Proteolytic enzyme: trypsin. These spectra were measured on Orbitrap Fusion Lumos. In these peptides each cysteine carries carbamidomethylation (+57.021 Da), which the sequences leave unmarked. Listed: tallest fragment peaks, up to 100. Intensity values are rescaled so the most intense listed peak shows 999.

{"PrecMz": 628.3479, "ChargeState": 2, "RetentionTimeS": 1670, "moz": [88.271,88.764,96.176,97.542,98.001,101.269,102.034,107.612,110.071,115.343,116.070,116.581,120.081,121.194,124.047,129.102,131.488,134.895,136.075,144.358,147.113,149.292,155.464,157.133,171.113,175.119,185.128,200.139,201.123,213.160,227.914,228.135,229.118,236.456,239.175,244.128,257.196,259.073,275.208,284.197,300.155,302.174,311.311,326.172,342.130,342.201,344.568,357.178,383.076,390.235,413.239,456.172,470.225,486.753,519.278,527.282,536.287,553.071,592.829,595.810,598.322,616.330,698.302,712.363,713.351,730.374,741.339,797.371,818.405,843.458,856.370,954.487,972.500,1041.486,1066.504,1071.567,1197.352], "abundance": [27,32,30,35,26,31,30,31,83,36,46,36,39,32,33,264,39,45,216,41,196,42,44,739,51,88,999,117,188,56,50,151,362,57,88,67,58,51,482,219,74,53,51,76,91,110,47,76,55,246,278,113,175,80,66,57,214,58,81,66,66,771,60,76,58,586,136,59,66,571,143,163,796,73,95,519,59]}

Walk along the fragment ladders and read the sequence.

The precursor appears at m/z 628.3479 with charge 2+; its neutral mass is 1254.681 Da.

In the y series, reading runs from the C-terminus and begins at water plus a proton (19.018):
y1 147.113: +128.095 = K
y2 275.208: +128.095 = K
y3 390.235: +115.027 = D
y4 519.278: +129.043 = E
y5 616.330: +97.052 = P
y6 730.374: +114.044 = N
y7 843.458: +113.084 = L/I
y8 972.500: +129.042 = E
y9 1071.567: +99.067 = V
MH+ - last y ion: 184.12 = possibly A + L/I

Start at 1.007 (a proton) and follow the b series from the N-terminus:
b2 185.128: +184.121 = possibly A + L/I
b3 284.197: +99.069 = V
b4 413.239: +129.042 = E

Partial sequence: [gap 184.121]VELNPEDKK. Each L may be isoleucine.

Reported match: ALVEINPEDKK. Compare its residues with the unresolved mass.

Gap 184.121 -> AL (184.121)
Its calculated mass is 1254.682 Da, and the precursor gives 1254.681.

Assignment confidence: almost certain
Ion assignments:
ion	m/z
y1-H2O	129.102
y1	147.113
a2	157.133
b2	185.128
internal IN-CO	200.139
internal VE-CO	201.123
internal LV	213.160
internal IN	228.135
internal VE	229.118
internal DK	244.128
y2-H2O	257.196
y2	275.208
b3	284.197
y5-NH3++	300.155
internal PED	342.130
internal LVE	342.201
y6-NH3++	357.178
y3	390.235
b4	413.239
internal NPED	456.172
internal PEDK	470.225
y8++	486.753
y4	519.278
y9-H2O++	527.282
y9++	536.287
y10++	592.829
y5-H2O	598.322
y5	616.330
y6-H2O	712.363
y6-NH3	713.351
y6	730.374
y7	843.458
y8-H2O	954.487
y8	972.500
y9	1071.567